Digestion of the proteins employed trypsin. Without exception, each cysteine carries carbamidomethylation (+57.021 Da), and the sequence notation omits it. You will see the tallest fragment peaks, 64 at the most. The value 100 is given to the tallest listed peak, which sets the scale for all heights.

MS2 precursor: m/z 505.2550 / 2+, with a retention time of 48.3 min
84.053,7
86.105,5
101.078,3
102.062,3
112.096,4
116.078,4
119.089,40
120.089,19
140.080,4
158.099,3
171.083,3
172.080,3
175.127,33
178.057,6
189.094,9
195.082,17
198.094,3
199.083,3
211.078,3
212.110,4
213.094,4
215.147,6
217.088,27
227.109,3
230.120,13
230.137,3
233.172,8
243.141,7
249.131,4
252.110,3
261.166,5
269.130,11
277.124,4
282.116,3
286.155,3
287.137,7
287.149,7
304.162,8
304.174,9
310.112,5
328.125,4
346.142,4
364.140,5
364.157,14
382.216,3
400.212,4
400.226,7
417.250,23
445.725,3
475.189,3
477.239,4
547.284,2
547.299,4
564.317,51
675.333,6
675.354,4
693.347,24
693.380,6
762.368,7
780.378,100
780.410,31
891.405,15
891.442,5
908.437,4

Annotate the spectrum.
286.155 = y2-H2O, 287.137 = y2-NH3, 304.162 = y2, 400.226 = y3-NH3, 417.250 = y3, 445.725 = y7-H2O²⁺, 547.284 = y4-NH3, 564.317 = y4, 675.354 = y5-H2O, 693.347 = y5, 762.368 = y6-H2O, 780.378 = y6, 891.405 = y7-NH3, 908.437 = y7

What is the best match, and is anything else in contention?
TQSEFLER
Certainty: 0.99

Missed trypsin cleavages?
No, none.